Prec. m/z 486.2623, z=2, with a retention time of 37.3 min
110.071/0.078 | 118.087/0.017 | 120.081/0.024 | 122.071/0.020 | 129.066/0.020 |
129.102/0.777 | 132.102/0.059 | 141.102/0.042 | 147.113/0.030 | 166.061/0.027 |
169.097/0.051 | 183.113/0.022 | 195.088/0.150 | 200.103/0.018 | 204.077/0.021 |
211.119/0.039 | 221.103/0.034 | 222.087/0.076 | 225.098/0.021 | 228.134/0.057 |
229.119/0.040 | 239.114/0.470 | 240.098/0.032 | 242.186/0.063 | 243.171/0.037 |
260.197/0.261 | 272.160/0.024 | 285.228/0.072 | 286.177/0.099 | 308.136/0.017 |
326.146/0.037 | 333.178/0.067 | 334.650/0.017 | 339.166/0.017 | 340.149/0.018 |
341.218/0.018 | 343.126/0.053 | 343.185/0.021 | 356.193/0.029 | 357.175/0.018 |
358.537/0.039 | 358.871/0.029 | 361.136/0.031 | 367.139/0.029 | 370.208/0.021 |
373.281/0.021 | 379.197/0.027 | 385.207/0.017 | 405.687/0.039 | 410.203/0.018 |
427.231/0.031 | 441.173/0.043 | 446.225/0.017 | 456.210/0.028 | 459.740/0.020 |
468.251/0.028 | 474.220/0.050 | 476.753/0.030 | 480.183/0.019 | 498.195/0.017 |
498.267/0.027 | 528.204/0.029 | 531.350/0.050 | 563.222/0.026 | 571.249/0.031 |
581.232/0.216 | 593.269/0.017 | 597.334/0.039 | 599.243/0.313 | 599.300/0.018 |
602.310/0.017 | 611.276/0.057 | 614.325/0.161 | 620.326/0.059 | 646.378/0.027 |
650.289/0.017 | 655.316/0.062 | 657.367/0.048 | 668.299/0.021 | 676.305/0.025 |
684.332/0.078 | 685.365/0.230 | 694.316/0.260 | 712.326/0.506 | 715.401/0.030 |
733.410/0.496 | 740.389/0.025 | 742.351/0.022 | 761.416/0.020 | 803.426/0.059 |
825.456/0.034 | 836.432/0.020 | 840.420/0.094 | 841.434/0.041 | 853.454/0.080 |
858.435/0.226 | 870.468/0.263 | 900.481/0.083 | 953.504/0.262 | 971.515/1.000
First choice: THSDSALKI (99%)
Modifications: none
Formula: C41H70N12O15
Theoretical neutral mass: 970.5084 Da
Matched intensity: 54%
Bond coverage: 8 of 8
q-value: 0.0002
Source protein: Bridge-like lipid transfer protein family member 1 (BLTP1, Q2LD37)
Annotated peaks: Imm-H (110.071) | y1 (132.102) | a2 (211.119) | b2-18 (221.103) | internal HS (225.098) | b2 (239.114) | y2-18 (242.186) | y2-17 (243.171) | y2 (260.197) | internal SAL (272.160) | b3-18 (308.136) | b3 (326.146) | internal SDSA (361.136) | y3 (373.281) | b4 (441.173) | b5 (528.204) | y5 (531.350) | a6 (571.249) | b6-18 (581.232) | b6 (599.243) | y6 (646.378) | a7 (684.332) | b7-18 (694.316) | b7 (712.326) | y7-18 (715.401) | y7 (733.410) | b8 (840.420) | y8 (870.468) | precursor (971.515)

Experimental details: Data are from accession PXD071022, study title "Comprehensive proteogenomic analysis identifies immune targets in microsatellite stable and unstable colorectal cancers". Derived from Homo sapiens. No protease digestion was performed before the peptides were measured. These spectra were measured on Orbitrap Ascend.